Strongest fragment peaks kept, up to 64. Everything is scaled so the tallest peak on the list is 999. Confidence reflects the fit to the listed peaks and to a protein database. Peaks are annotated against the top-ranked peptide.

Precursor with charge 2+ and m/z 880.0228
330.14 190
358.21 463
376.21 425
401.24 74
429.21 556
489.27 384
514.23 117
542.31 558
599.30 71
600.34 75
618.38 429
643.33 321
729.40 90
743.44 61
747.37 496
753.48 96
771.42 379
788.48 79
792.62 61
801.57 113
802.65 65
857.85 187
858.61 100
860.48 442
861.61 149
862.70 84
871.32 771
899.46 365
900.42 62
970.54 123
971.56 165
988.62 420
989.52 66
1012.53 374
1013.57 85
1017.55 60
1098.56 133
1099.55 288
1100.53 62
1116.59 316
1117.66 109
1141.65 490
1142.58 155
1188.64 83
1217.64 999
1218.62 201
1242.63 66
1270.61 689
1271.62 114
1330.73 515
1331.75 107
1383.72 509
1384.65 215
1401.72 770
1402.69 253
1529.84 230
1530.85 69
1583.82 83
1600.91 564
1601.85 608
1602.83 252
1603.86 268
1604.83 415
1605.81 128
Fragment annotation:
  330.14 a1
  358.21 b1
  376.21 y1
  401.24 a2
  429.21 b2
  489.27 y2
  514.23 a3
  542.31 b3
  618.38 y3
  643.33 b4
  729.40 y4-18
  743.44 a5
  747.37 y4
  753.48 b5-18
  771.42 b5
  860.48 y5
  861.61 y5 isotope
  871.32 p-18^2
  899.46 b6
  900.42 b6 isotope
  970.54 y6-18
  971.56 y6-17
  988.62 y6
  989.52 y6 isotope
  1012.53 b7
  1013.57 b7 isotope
  1098.56 y7-18
  1099.55 y7-17
  1100.53 y7-17 isotope
  1116.59 y7
  1117.66 y7 isotope
  1141.65 b8
  1142.58 b8 isotope
  1217.64 y8
  1218.62 y8 isotope
  1242.63 a9
  1270.61 b9
  1271.62 b9 isotope
  1330.73 y9
  1331.75 y9 isotope
  1383.72 b10
  1384.65 b10 isotope
  1401.72 y10
  1402.69 y10 isotope
Candidates:
  [TMT6plex]-QALTQQLEELK[TMT6plex] (confident, 99%)
Elemental formula: C72[13C]8H137N17[15N]2O24 | Monoisotopic mass: 1758.0293 Da | Precursor error: +1.0 ppm | Protein's organism: Mus musculus | Observed mass: 1758.031 Da | Order taken from the database: none

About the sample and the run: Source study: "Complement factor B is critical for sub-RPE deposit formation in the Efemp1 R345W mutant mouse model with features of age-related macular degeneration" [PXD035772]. Organism(s): Mus musculus. Peptides were generated by digestion with trypsin. Tandem mass spectra were obtained on Orbitrap Fusion Lumos by means of CID fragmentation. Fragment tolerance: 0.5 m/z.